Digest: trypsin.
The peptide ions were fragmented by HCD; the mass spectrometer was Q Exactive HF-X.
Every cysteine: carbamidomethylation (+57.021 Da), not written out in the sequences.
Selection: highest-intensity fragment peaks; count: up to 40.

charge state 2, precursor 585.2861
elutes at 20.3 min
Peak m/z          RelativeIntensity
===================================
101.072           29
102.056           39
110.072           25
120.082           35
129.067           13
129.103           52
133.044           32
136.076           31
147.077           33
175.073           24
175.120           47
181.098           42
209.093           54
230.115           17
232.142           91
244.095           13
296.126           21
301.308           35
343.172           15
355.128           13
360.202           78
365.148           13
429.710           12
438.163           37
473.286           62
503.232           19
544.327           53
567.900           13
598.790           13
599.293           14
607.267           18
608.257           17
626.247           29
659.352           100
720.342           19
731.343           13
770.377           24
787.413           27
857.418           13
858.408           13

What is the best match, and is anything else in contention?
[Gln->pyro-Glu]-QPSSQDALQGR
P(correct): 99%
Other contenders: none

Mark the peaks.
y1 175.12, y2 232.14, y3 360.20, y4 473.29, y5 544.33, y6 659.35, y7 787.41, b2 209.09, b3 296.13, b6 626.25, y3-17 343.17, y7-17 770.38, y8-17 857.42, b4-18 365.15, a2 181.10, int. SS-28 147.08, int. SS 175.07, int. QD 244.10, imm. Q 101.07

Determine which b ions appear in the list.
b2, b3 and b6.

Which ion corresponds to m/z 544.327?
Ion: y5. m/z: 544.327. Corresponds to the last 5 residues (ALQGR), charge 1+.

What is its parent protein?
Inactive tyrosine-protein kinase 7 (PTK7, Q13308), residues 37 to 47.

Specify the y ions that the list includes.
y1, y2, y3, y4, y5, y6 and y7.